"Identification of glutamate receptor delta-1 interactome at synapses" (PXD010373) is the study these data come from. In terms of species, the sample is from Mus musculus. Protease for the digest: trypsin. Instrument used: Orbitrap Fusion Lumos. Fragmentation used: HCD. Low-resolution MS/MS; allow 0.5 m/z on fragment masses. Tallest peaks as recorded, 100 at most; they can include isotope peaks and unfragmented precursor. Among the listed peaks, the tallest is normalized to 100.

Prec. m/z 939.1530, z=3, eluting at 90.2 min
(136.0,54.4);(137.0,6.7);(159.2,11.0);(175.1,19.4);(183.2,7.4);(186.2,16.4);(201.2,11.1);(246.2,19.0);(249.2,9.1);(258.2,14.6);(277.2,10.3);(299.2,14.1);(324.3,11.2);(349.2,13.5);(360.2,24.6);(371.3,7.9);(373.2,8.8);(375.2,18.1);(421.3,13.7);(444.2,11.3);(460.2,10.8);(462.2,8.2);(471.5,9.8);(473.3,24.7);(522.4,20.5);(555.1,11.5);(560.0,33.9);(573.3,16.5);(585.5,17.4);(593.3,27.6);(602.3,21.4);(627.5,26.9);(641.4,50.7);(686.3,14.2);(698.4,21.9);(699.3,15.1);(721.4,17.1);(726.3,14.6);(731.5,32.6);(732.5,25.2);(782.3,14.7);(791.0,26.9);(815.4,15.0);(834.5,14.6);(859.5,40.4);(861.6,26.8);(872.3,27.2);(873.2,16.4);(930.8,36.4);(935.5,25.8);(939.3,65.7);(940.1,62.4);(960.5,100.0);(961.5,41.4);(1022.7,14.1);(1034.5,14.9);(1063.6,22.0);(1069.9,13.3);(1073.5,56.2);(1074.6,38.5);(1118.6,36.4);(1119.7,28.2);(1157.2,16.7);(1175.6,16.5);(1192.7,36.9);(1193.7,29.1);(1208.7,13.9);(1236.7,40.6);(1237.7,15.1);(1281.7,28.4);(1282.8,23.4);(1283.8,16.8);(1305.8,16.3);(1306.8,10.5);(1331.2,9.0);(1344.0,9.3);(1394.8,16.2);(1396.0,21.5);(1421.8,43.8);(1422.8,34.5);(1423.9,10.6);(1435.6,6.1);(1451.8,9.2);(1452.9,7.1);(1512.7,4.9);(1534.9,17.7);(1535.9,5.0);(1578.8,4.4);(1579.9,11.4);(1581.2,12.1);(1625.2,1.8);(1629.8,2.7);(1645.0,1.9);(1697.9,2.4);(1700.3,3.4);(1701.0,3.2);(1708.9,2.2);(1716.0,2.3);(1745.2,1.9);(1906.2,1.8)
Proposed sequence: FRAPLLYEQYIGQYLTQEELNAR [99%]
Modifications: none
Monoisotopic mass: 2814.4341 Da
Precursor error: +1.1 ppm
Cleavages seen: 17 of 22
Protein match: Coiled-coil domain-containing protein 97 (Ccdc97, Q9DBT3)
Protein positions: 179-201
Neutral mass: 2814.437 Da
Stretches of unproven order: F1-A3, P4-L5, L6-Y7, E8-Q9
Interpreted peaks:
- Imm-Y, 136.0
- y1+, 175.1
- y2+, 246.2
- y3+, 360.2
- b3+, 375.2
- y4+, 473.3
- b9++, 560.0
- b5+, 585.5
- y5+, 602.3
- b10++, 641.4
- b12++, 726.3
- y6+, 731.5
- y7+, 859.5
- b7+, 861.6
- b14++, 872.3
- y8+, 960.5
- y8+ M+1, 961.5
- y9+, 1073.5
- y9+ M+1, 1074.6
- b9+, 1118.6
- b9+ M+1, 1119.7
- y10+, 1236.7
- y10+ M+1, 1237.7
- b10+, 1281.7
- b10+ M+1, 1282.8
- b11+, 1394.8
- y12+, 1421.8
- y12+ M+1, 1422.8
- b12+, 1451.8
- b12+ M+1, 1452.9
- y13+, 1534.9
- y13+ M+1, 1535.9
- b13+, 1579.9
- y14+, 1697.9